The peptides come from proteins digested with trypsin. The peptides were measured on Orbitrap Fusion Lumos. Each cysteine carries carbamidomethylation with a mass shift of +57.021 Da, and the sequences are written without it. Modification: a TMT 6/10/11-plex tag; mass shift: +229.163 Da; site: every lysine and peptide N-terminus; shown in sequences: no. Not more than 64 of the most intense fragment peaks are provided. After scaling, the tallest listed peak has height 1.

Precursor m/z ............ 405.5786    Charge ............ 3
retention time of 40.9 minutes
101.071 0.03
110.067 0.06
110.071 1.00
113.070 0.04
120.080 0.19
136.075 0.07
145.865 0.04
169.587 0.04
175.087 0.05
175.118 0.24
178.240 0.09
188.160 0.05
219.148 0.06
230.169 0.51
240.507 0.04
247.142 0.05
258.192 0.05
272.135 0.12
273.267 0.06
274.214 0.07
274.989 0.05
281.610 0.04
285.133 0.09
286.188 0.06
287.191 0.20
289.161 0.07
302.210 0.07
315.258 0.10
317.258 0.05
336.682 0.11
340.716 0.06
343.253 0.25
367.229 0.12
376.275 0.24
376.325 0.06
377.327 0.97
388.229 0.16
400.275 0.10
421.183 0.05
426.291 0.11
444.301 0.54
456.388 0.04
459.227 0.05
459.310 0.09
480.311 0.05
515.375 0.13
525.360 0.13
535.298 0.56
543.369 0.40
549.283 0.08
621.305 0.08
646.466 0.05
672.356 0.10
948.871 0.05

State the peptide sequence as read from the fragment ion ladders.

The precursor sits at m/z 405.5786 with charge 3+, so the neutral mass is 1213.714 Da.

Here is the y series, read from the C-terminus and starting from water plus a proton (19.018):
y1 175.118: +156.100 = R
y2 289.161: +114.043 = N
y3 388.229: +99.068 = V
y4 535.298: +147.069 = F
y5 672.356: +137.058 = H
The whole peptide (MH+) lies 542.37 above the last y ion, matching a stretch that the mass alone does not identify

b series | from N-terminus | start H+ (1.007):
b1 343.253: +342.246 = L/I with the terminal +229.16
b2 444.301: +101.048 = T
b3 543.369: +99.068 = V

We match the spectrum to ITVHFVNR, calculated mass 1213.713 Da. The masses do not tell L from I, so that choice is not read from the ladders.

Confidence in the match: 0.99
Labelled peaks: 110.071 = immonium H, 120.080 = immonium F, 175.118 = y1, 219.148 = internal FV-CO, 230.169 = tag ion, 247.142 = internal FV, 272.135 = y2-NH3, 285.133 = internal HF, 289.161 = y2, 315.258 = a1, 336.682 = y5^2, 340.716 = b4^2, 343.253 = b1, 388.229 = y3, 426.291 = b2-H2O, 444.301 = b2, 515.375 = a3, 525.360 = b3-H2O, 535.298 = y4, 543.369 = b3, 672.356 = y5